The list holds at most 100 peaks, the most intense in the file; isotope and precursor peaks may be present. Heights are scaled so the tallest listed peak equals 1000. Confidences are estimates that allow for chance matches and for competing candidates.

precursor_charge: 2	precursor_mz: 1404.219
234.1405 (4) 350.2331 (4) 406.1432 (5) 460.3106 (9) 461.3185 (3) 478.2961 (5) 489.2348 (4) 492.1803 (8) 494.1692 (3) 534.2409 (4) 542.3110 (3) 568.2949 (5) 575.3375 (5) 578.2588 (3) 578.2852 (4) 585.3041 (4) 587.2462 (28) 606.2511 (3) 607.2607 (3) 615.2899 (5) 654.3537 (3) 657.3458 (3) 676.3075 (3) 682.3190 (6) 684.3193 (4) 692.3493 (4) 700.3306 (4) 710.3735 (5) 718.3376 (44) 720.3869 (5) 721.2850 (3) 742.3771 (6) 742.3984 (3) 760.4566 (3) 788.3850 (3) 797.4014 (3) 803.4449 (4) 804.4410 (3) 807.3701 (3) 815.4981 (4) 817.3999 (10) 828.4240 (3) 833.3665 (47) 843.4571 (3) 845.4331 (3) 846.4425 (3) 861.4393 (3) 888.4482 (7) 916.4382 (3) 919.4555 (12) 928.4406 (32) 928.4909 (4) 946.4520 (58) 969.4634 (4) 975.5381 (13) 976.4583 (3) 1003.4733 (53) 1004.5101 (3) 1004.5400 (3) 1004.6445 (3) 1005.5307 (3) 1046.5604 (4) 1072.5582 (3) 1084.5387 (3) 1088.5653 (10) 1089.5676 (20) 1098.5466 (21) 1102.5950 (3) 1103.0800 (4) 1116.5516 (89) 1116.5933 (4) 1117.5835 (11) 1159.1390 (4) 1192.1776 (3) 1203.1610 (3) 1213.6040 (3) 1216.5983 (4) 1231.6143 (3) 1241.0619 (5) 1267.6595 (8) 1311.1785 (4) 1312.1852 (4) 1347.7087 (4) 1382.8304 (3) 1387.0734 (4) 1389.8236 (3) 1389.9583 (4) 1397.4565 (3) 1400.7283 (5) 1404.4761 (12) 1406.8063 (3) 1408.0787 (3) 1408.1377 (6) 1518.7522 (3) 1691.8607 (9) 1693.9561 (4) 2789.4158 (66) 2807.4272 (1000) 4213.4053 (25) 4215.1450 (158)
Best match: DASMSILDIGLPTGFTVNTADLDLLSK
Certainty: fairly high
Mods: none
Formula: C123H203N29O43S
Bond coverage: 16 of 26
Observed mass: 2806.423 Da
Fragment matches:
y2: 234.1405
y4: 460.3106
y4 13C: 461.3185
b5: 492.1803
y5: 575.3375
b6-H2O: 587.2462
b7-H2O: 700.3306
y13-NH3²⁺: 710.3735
b7: 718.3376
y7: 803.4449
y7 13C: 804.4410
b8: 833.3665
y16²⁺: 846.4425
b9-H2O: 928.4406
b9: 946.4520
y9: 975.5381
b10: 1003.4733
y10-NH3: 1072.5582
a11: 1088.5653
y10: 1089.5676
b11-H2O: 1098.5466
b11: 1116.5516
b12: 1213.6040
y24²⁺: 1267.6595
y25²⁺: 1311.1785
b15: 1518.7522
y16: 1691.8607
parent: 2807.4272

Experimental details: Protein cleavage by trypsin. MS used: timsTOF Pro.